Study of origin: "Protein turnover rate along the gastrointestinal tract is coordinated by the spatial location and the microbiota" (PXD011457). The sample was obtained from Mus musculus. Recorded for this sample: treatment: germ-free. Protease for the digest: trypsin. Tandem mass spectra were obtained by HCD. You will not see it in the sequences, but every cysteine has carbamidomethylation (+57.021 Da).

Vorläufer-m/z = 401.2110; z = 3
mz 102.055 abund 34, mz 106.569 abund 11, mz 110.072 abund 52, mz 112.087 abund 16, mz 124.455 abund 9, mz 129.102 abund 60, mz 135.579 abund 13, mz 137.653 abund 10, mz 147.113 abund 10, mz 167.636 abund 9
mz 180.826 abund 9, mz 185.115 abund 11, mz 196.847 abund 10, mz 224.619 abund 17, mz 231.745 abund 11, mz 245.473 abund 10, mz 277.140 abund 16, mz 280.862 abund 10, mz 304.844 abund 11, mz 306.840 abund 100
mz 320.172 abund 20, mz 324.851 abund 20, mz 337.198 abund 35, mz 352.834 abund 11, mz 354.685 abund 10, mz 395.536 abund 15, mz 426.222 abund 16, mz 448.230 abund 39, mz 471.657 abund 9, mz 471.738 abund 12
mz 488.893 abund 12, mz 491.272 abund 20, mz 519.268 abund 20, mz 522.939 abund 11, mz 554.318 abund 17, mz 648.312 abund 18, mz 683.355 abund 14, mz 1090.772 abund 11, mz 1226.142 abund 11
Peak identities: y1 147.113; y4 554.318; y5 683.355; b2 320.172; b3 448.230; b3++ 224.619; b4 519.268; b5 648.312; y1-H2O 129.102; a4 491.272; p-NH3+++ 395.536; immonium E 102.055; immonium H 110.072; immonium R-NH3 112.087
Shortlist:
1. RYQAEHRNK (prob. 0.99)
Molecular formula: C50H80N20O15
Share of listed intensity explained: 47%
Bond coverage: 5 of 8
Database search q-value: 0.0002
Protein: BAR/IMD domain-containing adapter protein 2-like 1 (Baiap2l1, Q9DBJ3)
Protein positions: 121-129
Neutral mass: 1200.611 Da
Order not shown by the fragments: R1-Y2, H6-N8